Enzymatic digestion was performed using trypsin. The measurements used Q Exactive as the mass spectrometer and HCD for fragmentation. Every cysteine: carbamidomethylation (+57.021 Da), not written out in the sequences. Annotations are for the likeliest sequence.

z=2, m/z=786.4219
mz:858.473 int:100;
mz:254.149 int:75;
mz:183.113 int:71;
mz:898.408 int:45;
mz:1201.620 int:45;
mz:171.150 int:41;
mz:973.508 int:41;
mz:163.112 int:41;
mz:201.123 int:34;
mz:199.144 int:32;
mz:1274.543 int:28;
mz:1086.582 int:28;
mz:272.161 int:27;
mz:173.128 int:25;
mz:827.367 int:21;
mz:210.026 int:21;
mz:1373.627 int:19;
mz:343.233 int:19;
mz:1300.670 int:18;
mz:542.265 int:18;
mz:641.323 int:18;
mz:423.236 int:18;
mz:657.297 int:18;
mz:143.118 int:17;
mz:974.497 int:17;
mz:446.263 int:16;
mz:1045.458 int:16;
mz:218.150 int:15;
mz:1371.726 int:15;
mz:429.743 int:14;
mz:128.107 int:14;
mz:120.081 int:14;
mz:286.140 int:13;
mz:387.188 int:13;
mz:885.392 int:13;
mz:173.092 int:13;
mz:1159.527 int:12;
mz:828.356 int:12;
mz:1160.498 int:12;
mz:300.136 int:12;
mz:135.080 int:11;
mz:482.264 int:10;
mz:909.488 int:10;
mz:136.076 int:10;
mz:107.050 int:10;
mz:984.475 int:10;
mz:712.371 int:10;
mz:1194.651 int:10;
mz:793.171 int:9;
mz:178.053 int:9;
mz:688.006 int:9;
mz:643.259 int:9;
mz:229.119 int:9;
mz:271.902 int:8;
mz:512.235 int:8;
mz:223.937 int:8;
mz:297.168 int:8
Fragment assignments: y2 +AK = 218.15, y4 +EV = 446.26, y8 = 858.47, y8++ = 429.74, y9 +D = 973.51, y10 +L = 1086.58, y11 +D = 1201.62, y12 +V = 1300.67, y13 +A = 1371.73, b2 +VT = 201.12, b3 +A = 272.16, b2-H2O = 183.11, b3-H2O = 254.15, a2 = 173.13, int TA = 173.09, int DL = 229.12, int AVD = 286.14, int PAM = 300.14, int TAVD = 387.19, int PAMLE = 542.27
ID: VTAVDLDPAMLEVAK
Confidence in the match: 99%
Formula: C69H118N16O23S | Precursor mass error: +1.0 ppm | Share of listed intensity explained: 50% | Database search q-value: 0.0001 | Measured neutral mass: 1570.829 Da | Order not shown by the fragments: V1-T2, P8-L11, E12-V13, A14-K15
Further peaks fit a co-eluting peptide: VVVDNFASAMDFTR (2+), giving b2 = 199.14, y3 = 423.24, y8 = 898.41, y10 = 1159.53, y11 = 1274.54, y12 = 1373.63